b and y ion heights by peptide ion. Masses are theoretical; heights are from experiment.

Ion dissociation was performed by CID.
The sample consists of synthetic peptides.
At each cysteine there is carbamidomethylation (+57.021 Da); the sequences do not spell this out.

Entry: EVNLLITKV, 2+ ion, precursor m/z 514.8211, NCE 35
229.118 5 b2
230.660 5 y4^2
246.181 11 y2
343.161 29 b3
343.744 6 y6^2
347.229 44 y3
400.766 5 y7^2
450.300 4 y8^2
456.245 100 b4
460.313 47 y4
569.329 21 b5
573.397 33 y5
682.413 34 b6
686.481 7 y6
783.461 26 b7
800.524 18 y7
911.556 25 b8

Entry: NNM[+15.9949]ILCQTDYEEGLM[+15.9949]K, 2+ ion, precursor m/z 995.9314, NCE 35
294.148 5 y2
376.129 13 b3
407.232 5 y3
464.254 18 y4
489.213 18 b4
500.718 4 y8^2
551.242 2 y9^2
593.296 17 y5
602.297 17 b5
615.271 4 y10^2
695.287 6 y11^2
722.339 17 y6
751.829 5 y12^2
762.327 14 b6
808.371 2 y13^2
881.888 31 y14^2
885.402 35 y7
890.386 13 b7
1101.477 52 y9
1106.460 11 b9
1229.535 37 y10
1269.524 13 b10
1389.566 100 y11
1398.566 20 b11
1502.650 49 y12
1527.609 13 b12
1584.630 1 b13
1615.734 18 y13
1697.715 8 b14
1762.770 1 y14
1844.750 5 b15

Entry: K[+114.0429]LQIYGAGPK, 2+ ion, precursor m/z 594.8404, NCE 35
244.166 4 y2
301.187 10 y3
356.229 32 b2
372.224 5 y4
409.232 1 b6^2
429.246 22 y5
484.288 24 b3
597.372 1 b4
705.393 46 y7
760.435 11 b5
817.457 5 b6
833.452 100 y8
888.494 6 b7
945.515 3 b8
946.536 11 y9

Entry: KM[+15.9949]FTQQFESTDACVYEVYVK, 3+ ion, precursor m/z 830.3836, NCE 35
246.181 1 y2
254.660 3 y4^2
276.138 3 b2
326.660 6 b5^2
390.689 6 b6^2
400.713 4 y6^2
409.245 29 y3
423.206 10 b3
450.247 4 y7^2
508.313 22 y4
524.254 10 b4
528.745 12 b8^2
530.263 21 y8^2
565.781 6 y9^2
572.261 14 b9^2
622.784 10 b10^2
623.295 12 y10^2
637.356 40 y5
652.312 12 b5
673.818 22 y11^2
680.298 53 b11^2
715.816 33 b12^2
717.334 32 y12^2
780.371 25 b6
781.856 17 y13^2
795.832 36 b13^2
800.419 100 y6
845.366 18 b14^2
855.390 8 y14^2
899.487 33 y7
919.419 12 y15^2
926.898 18 b15^2
927.439 31 b7
983.449 10 y16^2
991.419 31 b16^2
1033.972 7 y17^2
1040.953 65 b17^2
1056.482 22 b8
1059.518 54 y8
1122.485 42 b18^2
1130.555 40 y9
1143.514 10 b9
1172.019 26 b19^2
1181.024 4 y19^2
1244.562 4 b10
1245.582 29 y10
1346.630 7 y11
1359.589 7 b11
1430.626 4 b12
1433.662 8 y12
1562.704 4 y13

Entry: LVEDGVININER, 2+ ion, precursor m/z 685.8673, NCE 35
213.160 6 b2
304.162 5 y2
342.202 5 b3
418.204 30 y3
457.229 12 b4
457.756 1 y8^2
514.251 9 b5
515.270 2 y9^2
531.289 18 y4
579.791 31 y10^2
613.319 44 b6
629.325 4 y11^2
645.331 87 y5
726.403 37 b7
758.416 100 y6
840.446 8 b8
857.484 10 y7
914.505 24 y8
953.530 17 b9
1029.532 21 y9
1067.573 2 b10
1158.575 26 y10
1196.616 4 b11

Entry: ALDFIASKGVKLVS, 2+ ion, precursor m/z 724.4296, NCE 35
300.155 20 b3
444.779 2 y9^2
446.297 12 y4
447.224 34 b4
501.321 3 y10^2
545.366 2 y5
560.308 22 b5
565.832 4 b11^2
574.856 22 y11^2
602.387 12 y6
622.374 68 b12^2
631.345 21 b6
632.369 16 y12^2
671.908 100 b13^2
688.911 6 y13^2
730.482 3 y7
817.514 21 y8
846.472 6 b8
888.551 44 y9
903.493 4 b9
1001.635 16 y10
1002.562 59 b10
1130.657 17 b11
1148.704 3 y11
1243.741 4 b12
1263.731 3 y12